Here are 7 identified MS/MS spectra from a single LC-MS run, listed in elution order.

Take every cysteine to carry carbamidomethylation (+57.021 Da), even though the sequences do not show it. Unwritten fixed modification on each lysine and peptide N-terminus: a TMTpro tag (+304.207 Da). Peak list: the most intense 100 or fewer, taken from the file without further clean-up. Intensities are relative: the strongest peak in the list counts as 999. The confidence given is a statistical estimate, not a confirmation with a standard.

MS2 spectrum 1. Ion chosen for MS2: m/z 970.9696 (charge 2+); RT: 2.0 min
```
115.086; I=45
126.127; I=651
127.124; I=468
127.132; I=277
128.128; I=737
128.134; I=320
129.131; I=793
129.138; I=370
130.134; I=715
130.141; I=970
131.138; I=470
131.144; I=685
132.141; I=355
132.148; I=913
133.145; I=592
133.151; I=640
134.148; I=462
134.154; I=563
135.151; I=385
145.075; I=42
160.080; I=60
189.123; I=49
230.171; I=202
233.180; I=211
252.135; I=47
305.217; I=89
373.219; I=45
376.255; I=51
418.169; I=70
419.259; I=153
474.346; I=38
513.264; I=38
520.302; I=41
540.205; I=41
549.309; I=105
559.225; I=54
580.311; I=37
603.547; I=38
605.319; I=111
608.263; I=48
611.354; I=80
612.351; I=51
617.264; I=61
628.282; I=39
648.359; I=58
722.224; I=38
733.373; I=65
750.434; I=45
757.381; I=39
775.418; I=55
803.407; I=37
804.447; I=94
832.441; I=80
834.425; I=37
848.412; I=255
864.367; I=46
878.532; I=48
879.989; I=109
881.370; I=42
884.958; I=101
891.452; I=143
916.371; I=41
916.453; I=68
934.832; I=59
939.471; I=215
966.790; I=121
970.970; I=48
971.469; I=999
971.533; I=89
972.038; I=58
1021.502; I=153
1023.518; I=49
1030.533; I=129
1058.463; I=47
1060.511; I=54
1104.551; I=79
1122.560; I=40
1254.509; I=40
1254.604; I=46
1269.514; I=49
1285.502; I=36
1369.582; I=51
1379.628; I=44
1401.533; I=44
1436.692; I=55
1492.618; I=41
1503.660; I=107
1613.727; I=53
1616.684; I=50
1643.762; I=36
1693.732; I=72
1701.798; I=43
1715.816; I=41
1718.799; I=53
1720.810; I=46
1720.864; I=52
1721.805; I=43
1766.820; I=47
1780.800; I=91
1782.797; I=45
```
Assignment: NEGQDATM[+15.9949]YCK, highly likely, 90%
Theoretical neutral mass: 1939.9265 Da
Fragment annotation:
ion	m/z
y_2	611.35
b_1	419.26
b_3	605.32
b_4	733.37
b_5	848.41
y_3-NH3	757.38
a_2	520.30
parent^2	970.97
intact tag	305.22
reporter	126.13
reporter	127.12
reporter	127.13
reporter	128.13
reporter	128.13
reporter	129.13
reporter	129.14
reporter	130.13
reporter	130.14
reporter	131.14
reporter	131.14
reporter	132.14
reporter	132.15
reporter	133.15
reporter	133.15
reporter	134.15
reporter	134.15
reporter	135.15
y_2 isotope	612.35

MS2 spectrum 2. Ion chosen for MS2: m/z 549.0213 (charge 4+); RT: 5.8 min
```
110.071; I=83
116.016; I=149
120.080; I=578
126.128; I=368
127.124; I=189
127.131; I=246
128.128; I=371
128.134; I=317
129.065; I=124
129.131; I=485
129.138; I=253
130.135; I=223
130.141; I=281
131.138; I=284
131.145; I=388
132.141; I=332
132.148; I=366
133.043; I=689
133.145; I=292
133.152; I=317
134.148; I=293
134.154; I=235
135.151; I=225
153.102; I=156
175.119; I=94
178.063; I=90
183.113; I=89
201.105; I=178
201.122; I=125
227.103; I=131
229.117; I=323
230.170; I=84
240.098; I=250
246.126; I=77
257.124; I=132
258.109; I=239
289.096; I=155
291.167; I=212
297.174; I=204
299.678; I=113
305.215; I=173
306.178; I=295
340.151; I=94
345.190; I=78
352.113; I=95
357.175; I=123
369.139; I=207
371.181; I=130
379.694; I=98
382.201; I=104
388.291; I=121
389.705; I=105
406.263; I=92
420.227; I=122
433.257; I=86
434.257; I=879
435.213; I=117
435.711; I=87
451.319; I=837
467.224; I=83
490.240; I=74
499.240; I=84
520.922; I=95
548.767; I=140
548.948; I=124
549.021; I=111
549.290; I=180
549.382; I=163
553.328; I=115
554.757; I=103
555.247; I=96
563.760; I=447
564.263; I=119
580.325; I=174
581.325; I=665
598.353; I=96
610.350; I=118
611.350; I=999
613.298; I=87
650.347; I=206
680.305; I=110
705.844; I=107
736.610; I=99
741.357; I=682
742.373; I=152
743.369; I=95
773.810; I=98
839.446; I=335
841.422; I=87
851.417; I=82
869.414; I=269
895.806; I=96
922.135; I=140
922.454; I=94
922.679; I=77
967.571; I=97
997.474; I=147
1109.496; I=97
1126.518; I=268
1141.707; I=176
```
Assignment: EFCQQEVEPMCK, almost certain, 99%
Theoretical neutral mass: 2192.0561 Da
Fragment annotation:
ion	m/z
y_1	451.32
y_2	611.35
y_2^2	306.18
y_4	839.45
y_4^2	420.23
b_1	434.26
b_2	581.33
b_3	741.36
b_4	869.41
b_5	997.47
b_6	1126.52
b_6-NH3	1109.50
a_1	406.26
a_2	553.33
a_4	841.42
parent^4	549.02
EV-CO internal	201.12
EP internal	227.10
EV internal	229.12
QE-H2O internal	240.10
QQ internal	257.12
QE internal	258.11
CQ internal	289.10
QEV internal	357.18
F immonium	120.08
C(cam) immonium	133.04
intact tag	305.22
reporter	126.13
reporter	127.12
reporter	127.13
reporter	128.13
reporter	128.13
reporter	129.13
reporter	129.14
reporter	130.14
reporter	130.14
reporter	131.14
reporter	131.15
reporter	132.14
reporter	132.15
reporter	133.15
reporter	133.15
reporter	134.15
reporter	134.15
reporter	135.15

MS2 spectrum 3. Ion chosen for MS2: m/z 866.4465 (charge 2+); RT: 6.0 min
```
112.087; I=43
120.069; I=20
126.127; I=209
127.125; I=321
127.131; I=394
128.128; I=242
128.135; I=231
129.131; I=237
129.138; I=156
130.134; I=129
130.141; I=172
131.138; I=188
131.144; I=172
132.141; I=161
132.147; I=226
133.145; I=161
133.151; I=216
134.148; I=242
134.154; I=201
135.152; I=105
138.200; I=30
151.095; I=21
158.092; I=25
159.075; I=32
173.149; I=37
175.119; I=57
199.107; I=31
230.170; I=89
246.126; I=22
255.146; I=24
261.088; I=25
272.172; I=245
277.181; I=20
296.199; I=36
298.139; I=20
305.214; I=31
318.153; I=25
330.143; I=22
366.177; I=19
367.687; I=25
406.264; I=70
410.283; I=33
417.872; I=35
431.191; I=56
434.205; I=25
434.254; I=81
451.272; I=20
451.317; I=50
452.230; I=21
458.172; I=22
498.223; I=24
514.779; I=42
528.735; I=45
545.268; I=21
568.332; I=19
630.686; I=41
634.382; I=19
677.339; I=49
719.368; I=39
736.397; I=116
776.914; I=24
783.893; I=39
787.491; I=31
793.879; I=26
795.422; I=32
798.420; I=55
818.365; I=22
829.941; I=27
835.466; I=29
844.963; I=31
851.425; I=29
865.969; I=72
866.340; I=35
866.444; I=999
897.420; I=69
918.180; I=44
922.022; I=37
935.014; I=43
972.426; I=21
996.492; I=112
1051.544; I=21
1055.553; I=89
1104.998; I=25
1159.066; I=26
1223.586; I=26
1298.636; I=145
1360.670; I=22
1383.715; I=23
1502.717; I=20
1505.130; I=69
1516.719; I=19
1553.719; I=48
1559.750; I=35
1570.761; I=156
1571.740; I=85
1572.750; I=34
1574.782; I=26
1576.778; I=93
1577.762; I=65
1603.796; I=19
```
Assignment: EGGEGYVPTSYLR, almost certain, 99%
Theoretical neutral mass: 1730.8800 Da
Fragment annotation:
ion	m/z
y_1	175.12
y_3	451.27
y_6	736.40
y_7	835.47
y_9	1055.55
y_12	1298.64
b_1	434.25
b_4	677.34
b_6	897.42
b_7	996.49
y_1-NH3	158.09
y_6-NH3	719.37
y_11-H2O	1223.59
a_1	406.26
parent^2	866.44
R-NH3 immonium	112.09
intact tag	305.21
reporter	126.13
reporter	127.13
reporter	127.13
reporter	128.13
reporter	128.14
reporter	129.13
reporter	129.14
reporter	130.13
reporter	130.14
reporter	131.14
reporter	131.14
reporter	132.14
reporter	132.15
reporter	133.15
reporter	133.15
reporter	134.15
reporter	134.15
reporter	135.15

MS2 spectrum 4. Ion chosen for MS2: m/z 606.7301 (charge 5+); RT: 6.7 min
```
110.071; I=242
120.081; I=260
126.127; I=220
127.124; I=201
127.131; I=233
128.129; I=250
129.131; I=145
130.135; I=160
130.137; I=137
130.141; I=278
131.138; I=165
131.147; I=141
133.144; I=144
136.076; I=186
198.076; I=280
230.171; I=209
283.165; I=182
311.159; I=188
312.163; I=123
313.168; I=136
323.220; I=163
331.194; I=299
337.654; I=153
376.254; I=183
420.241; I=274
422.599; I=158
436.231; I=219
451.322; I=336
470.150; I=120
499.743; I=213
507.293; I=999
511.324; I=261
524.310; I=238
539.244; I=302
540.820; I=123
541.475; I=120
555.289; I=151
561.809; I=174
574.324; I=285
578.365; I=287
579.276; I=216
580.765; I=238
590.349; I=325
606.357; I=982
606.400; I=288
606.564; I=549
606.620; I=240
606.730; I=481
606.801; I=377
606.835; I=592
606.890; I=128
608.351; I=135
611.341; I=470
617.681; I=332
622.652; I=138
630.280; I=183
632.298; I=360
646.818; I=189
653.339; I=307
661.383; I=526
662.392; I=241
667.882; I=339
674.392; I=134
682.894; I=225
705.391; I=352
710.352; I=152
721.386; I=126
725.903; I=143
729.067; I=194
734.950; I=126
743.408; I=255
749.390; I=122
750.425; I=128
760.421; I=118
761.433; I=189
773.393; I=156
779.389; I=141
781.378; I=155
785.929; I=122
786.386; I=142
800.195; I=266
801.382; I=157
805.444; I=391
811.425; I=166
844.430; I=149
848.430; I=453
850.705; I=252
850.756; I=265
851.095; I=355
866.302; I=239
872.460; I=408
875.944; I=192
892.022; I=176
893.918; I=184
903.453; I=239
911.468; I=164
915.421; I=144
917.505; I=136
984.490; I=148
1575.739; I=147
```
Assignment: DLGALAQVHAENGDIVEEEQKR, highly likely, 90%
Theoretical neutral mass: 3028.6075 Da
Fragment annotation:
ion	m/z
y_6^2	561.81
y_7^2	611.34
y_8^2	667.88
y_14^3	653.34
b_1	420.24
b_3	590.35
b_4	661.38
b_11^2	705.39
b_14^2	848.43
parent^5	606.73
H immonium	110.07
reporter	126.13
reporter	127.12
reporter	127.13
reporter	128.13
reporter	129.13
reporter	130.14
reporter	130.14
reporter	130.14
reporter	131.14
reporter	131.15
reporter	133.14
b_4 isotope	662.39

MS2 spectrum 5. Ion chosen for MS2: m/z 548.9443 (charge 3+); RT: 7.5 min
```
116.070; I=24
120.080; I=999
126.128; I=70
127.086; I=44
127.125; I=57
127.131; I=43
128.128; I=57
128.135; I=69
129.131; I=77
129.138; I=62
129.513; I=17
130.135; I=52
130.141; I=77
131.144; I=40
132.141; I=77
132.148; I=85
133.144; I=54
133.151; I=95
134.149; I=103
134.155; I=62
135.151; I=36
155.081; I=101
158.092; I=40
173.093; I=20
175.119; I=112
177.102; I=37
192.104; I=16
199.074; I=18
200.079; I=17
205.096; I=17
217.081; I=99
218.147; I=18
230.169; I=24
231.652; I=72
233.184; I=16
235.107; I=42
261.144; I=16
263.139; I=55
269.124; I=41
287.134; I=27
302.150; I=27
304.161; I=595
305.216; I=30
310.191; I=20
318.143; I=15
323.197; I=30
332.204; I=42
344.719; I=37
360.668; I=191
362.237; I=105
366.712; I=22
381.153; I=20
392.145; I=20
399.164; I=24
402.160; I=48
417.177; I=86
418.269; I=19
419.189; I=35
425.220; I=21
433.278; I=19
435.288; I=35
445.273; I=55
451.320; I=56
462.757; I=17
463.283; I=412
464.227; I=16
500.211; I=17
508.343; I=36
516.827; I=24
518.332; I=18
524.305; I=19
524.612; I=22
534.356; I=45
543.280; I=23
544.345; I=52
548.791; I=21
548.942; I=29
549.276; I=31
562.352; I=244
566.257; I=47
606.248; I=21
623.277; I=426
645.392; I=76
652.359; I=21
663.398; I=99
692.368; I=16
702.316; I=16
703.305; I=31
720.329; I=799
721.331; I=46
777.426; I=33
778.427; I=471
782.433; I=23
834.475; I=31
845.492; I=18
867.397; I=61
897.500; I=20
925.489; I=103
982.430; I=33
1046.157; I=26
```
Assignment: GTVTDFPGFDER, almost certain, 99%
Theoretical neutral mass: 1643.8116 Da
Fragment annotation:
ion	m/z
y_1	175.12
y_2	304.16
y_3	419.19
y_4	566.26
y_5	623.28
y_6	720.33
y_6^2	360.67
y_7	867.40
y_8	982.43
b_1	362.24
b_2	463.28
b_3	562.35
b_4	663.40
b_5	778.43
b_6	925.49
y_1-NH3	158.09
y_2-NH3	287.13
y_3-NH3	402.16
y_5-NH3	606.25
y_6-H2O	702.32
y_6-NH3	703.31
b_2-H2O	445.27
b_3-H2O	544.35
b_4-H2O	645.39
a_2	435.29
a_3	534.36
a_6	897.50
parent^3	548.94
PG-CO internal	127.09
PG internal	155.08
GF-CO internal	177.10
GF internal	205.10
TD internal	217.08
FPG internal	302.15
FDE internal	392.15
DFPG internal	417.18
F immonium	120.08
intact tag	305.22
reporter	126.13
reporter	127.13
reporter	127.13
reporter	128.13
reporter	128.14
reporter	129.13
reporter	129.14
reporter	130.14
reporter	130.14
reporter	131.14
reporter	132.14
reporter	132.15
reporter	133.14
reporter	133.15
reporter	134.15
reporter	134.16
reporter	135.15
parent^3 isotope	549.28
y_6 isotope	721.33

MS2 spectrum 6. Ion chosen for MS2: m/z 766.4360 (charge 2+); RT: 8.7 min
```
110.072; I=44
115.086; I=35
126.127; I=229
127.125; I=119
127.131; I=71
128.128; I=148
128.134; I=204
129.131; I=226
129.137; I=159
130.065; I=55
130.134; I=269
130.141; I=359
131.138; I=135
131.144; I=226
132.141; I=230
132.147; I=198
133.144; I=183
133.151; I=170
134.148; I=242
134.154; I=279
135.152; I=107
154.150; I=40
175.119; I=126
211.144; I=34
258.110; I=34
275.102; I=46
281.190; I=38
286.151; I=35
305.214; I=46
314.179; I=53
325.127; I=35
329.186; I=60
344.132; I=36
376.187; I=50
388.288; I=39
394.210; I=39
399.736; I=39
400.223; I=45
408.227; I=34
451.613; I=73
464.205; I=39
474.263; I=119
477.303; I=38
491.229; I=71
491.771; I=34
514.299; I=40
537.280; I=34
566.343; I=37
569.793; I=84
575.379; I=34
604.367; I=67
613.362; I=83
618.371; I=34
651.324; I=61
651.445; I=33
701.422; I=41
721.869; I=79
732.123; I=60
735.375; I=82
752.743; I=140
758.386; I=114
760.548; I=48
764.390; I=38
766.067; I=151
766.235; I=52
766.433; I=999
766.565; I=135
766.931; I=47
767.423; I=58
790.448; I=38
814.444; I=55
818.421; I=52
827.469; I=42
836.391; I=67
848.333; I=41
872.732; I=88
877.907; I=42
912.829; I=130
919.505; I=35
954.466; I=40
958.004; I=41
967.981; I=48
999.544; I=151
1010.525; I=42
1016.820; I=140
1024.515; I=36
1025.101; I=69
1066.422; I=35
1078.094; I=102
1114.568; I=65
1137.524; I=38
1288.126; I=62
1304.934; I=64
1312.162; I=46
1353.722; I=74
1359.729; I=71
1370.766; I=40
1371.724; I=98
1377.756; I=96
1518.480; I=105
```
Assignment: IDGSLEVPLER, highly likely, 90%
Theoretical neutral mass: 1530.8578 Da
Fragment annotation:
ion	m/z
y_1	175.12
y_4	514.30
y_5	613.36
y_9	999.54
y_10	1114.57
b_6	919.51
y_2-H2O	286.15
y_3-NH3	400.22
y_9-NH3^2	491.77
parent^2	766.43
intact tag	305.21
reporter	126.13
reporter	127.13
reporter	127.13
reporter	128.13
reporter	128.13
reporter	129.13
reporter	129.14
reporter	130.13
reporter	130.14
reporter	131.14
reporter	131.14
reporter	132.14
reporter	132.15
reporter	133.14
reporter	133.15
reporter	134.15
reporter	134.15
reporter	135.15
parent^2 isotope	766.93

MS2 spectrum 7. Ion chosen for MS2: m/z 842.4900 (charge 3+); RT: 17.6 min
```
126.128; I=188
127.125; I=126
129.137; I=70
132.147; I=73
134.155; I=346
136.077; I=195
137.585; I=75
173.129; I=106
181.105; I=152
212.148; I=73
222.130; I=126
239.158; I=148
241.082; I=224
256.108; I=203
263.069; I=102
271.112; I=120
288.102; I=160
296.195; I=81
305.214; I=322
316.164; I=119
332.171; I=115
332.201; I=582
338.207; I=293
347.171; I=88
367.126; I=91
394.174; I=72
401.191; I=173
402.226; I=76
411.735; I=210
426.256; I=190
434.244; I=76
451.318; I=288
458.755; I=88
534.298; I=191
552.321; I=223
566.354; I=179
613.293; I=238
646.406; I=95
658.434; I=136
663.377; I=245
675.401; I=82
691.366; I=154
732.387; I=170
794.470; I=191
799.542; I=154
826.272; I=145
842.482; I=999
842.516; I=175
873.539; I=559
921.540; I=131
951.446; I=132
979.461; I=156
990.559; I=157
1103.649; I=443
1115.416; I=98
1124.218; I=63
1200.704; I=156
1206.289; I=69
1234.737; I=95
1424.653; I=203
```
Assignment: LEQFVSILM[+15.9949]ASIPLPDK, highly likely, 90%
Theoretical neutral mass: 2524.4472 Da
Fragment annotation:
ion	m/z
y_1	451.32
y_2	566.35
y_3^2	332.20
y_5	873.54
b_3	675.40
b_5	921.54
b_8	1234.74
b_6-H2O	990.56
b_7-H2O	1103.65
intact tag	305.21
reporter	126.13
reporter	127.13
reporter	129.14
reporter	132.15
reporter	134.16

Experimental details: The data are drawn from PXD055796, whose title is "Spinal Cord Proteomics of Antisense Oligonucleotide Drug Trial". The sample analysed here came from Homo sapiens. Sample details: run type: fraction series; material: spinal cord tissue; extract: high-pH reversed-phase peptide fraction; fraction: 60. Digestion: trypsin. The peptide ions were fragmented by HCD; the mass spectrometer was Orbitrap Astral.